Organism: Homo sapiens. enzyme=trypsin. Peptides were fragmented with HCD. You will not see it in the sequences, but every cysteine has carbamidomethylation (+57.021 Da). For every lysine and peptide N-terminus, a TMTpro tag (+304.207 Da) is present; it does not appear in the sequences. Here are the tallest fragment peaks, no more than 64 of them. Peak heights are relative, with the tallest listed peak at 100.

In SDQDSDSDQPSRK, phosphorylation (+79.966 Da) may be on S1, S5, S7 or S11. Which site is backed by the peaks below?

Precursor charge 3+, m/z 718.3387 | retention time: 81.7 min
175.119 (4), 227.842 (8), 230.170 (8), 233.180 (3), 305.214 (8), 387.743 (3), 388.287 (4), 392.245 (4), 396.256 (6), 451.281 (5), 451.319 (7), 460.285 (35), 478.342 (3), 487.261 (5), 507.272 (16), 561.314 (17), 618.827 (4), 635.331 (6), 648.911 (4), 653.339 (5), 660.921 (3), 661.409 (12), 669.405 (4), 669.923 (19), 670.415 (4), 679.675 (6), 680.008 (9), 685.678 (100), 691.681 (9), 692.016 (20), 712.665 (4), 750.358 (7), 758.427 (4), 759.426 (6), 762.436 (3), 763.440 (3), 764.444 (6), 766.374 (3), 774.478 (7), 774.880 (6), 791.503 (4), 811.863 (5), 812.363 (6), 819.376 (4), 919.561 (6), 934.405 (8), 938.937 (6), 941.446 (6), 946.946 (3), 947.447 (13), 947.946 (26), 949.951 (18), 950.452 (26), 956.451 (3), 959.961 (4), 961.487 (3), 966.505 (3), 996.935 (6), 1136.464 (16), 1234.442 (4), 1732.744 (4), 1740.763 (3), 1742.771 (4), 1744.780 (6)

Supporting ion data: y7++ at 561.314 and y8++ at 618.827. Fit: S5, not S7. Judged by b2 at 507.272, b3 at 635.331 and b4 at 750.358, the fit is to S5 and not to S1. Take y4++ at 396.256, y5++ at 460.285 and y7++ at 561.314: this evidence fits S5 and not S11. The residue carrying it is S5: SDQDS(+79.97)DSDQPSRK.

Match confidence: 99%
Identified fragments:
451.319 → y1
791.503 → y4
396.256 → y4++
919.561 → y5
460.285 → y5++
561.314 → y7++
618.827 → y8++
392.245 → b1
507.272 → b2
635.331 → b3
750.358 → b4
1234.442 → b8
774.478 → y4-NH3
387.743 → y4-NH3++
451.281 → y5-H2O++
653.339 → y9-H3PO4++
774.880 → y11-H3PO4++
819.376 → b5-H3PO4
934.405 → b6-H3PO4
1136.464 → b8-H3PO4
685.678 → prec-H3PO4+++
712.665 → prec-NH3+++
305.214 → cleaved tag